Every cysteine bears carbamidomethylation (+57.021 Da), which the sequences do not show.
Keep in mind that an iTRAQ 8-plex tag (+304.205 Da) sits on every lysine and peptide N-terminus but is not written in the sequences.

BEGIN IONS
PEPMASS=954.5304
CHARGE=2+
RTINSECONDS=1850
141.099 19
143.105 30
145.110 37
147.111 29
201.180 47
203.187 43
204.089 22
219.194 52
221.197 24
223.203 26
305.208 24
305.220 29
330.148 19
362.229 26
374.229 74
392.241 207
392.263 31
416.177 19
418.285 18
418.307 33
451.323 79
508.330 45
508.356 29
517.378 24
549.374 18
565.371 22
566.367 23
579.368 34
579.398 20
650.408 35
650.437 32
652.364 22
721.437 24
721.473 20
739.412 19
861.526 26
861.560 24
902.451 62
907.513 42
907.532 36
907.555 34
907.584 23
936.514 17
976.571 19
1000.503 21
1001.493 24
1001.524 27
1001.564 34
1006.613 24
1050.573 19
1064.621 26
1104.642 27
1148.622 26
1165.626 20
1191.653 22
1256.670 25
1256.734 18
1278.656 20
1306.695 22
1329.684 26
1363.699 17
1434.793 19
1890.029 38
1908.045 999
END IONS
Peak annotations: [(451.323, "y1"), (508.330, "y2"), (579.368, "y3"), (650.408, "y4"), (721.437, "y5"), (907.532, "y6"), (1006.613, "y7"), (1256.670, "y9"), (392.241, "b1"), (652.364, "b3"), (902.451, "b5"), (1001.524, "b6"), (1329.684, "b9"), (1908.045, "precursor"), (305.208, "whole tag")]
Best candidate: SPYSYVWAAAGK (99%)
Modifications: only the fixed ones; Calculated mass: 1907.0403 Da; Mass error: +3.1 ppm; Intensity explained: 56%; Neutral mass: 1907.046 Da

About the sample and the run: organism=Arachis hypogaea. Recorded for this sample: run type: fraction series; material: shell; extract: high-pH reversed-phase peptide fraction; itraq channels: mixed treatment conditions. The digesting enzyme was trypsin. Measured on TripleTOF 5600.